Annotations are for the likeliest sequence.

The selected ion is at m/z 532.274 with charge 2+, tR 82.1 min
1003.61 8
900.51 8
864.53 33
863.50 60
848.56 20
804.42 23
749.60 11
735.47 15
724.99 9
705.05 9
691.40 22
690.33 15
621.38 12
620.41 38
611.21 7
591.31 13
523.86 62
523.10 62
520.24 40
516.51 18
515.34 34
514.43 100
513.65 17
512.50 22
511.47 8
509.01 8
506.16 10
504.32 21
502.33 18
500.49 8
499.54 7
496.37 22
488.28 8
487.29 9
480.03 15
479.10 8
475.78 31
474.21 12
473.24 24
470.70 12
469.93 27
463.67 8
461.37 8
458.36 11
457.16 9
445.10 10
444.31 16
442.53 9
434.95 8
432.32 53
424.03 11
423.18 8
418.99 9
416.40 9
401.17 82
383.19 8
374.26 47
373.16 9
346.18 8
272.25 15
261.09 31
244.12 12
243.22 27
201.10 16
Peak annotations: 523.10 [p-H2O 2+], 863.50 [y(7)], 432.32 [y(7) 2+], 374.26 [y(3)], 620.41 [y(5)], 864.53 [y(7) iso1], 243.22 [y(2)-NH3], 473.24 [y(4)], 804.42 [b(7)], 201.10 [b(2)], 444.31 [b(4)], 690.33 [b(6)], 591.31 [b(5)], 621.38 [y(5) iso1], 900.51 [b(8)-NH3]
Top hit: AENEFVNLK
Match confidence: 0.50
Runners-up: AENEFVNIK (0.50)
Mass alone cannot separate the I and L versions.

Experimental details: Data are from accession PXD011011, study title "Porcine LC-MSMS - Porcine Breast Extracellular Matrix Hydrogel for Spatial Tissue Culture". Source organism: Sus scrofa domesticus. Conditions of this sample: material: decellularized breast fatty tissue extracellular matrix. Enzyme: trypsin. Instrument of acquisition: LTQ Orbitrap Elite. Low-resolution MS/MS; allow 0.5 m/z on fragment masses.